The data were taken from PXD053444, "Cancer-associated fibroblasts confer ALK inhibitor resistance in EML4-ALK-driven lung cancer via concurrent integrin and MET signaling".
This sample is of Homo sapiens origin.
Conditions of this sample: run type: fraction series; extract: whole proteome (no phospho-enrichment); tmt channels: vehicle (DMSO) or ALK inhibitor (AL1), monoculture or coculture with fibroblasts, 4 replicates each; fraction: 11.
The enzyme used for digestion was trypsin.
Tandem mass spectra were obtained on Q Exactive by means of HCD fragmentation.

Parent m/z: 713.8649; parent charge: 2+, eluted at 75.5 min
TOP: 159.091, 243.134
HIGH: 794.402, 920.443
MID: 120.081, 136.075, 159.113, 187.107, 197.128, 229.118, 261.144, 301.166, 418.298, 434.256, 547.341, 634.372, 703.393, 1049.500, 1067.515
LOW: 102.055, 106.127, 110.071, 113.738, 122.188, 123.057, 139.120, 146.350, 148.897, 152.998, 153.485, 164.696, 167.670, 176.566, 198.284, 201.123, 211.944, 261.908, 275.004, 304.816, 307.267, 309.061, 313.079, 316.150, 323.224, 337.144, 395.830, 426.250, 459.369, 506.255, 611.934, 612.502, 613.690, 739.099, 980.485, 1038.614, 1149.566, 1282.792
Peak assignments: y2 +EL 261.144; b1 +(+304.21)-E 434.256; b2 +I 547.341; b3 +S 634.372; b4 +C(+57.02) 794.402; b5 +W 980.485; b6 +S 1067.515; y2-H2O 243.134; b6-H2O 1049.500; internal-SV-CO 159.113; internal-SV 187.107; internal-IS 201.123; internal-VE 229.118; internal-SVE 316.150; imm E 102.055; imm W 159.091
Proposed peptides: {"(+304.21)-EISC(+57.02)WSVEL": "confident"}
Modified residues: a TMTpro tag on the N-terminus and carbamidomethylation on C4
Calculated monoisotopic mass: 1425.7135 Da
Precursor mass error: +1.3 ppm
Explained intensity: 54%
Bond coverage: 7 of 8
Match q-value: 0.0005